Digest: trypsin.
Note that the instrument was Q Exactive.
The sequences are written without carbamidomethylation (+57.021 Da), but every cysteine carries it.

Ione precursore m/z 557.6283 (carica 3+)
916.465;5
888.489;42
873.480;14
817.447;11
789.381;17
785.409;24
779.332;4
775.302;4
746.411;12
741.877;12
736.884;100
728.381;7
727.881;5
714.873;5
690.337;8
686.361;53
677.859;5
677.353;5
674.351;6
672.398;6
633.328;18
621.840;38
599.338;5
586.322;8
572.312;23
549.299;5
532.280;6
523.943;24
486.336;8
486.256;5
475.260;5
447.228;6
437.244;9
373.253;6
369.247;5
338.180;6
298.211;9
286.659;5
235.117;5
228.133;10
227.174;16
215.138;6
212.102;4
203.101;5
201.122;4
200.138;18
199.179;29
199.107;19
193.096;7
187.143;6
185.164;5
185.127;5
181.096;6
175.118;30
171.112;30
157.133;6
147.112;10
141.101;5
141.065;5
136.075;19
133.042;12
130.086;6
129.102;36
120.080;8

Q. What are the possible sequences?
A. TPTEAVRDEGEIVVR (99%)

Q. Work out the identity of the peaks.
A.
736.884: y(13)^2+
686.361: y(12)^2+
621.840: y(11)^2+
171.112: a(2)
175.118: y(1)
785.409: y(14)^2+
523.943: y(14)^3+
199.107: b(2)
690.337: b(13)-H2O^2+
486.336: y(4)
586.322: y(10)^2+
728.381: y(13)-H2O^2+ 13C
672.398: y(6)
373.253: y(3)
181.096: b(2)-H2O
727.881: y(13)-H2O^2+
677.859: y(12)-H2O^2+ 13C
677.353: y(12)-H2O^2+
916.465: y(8)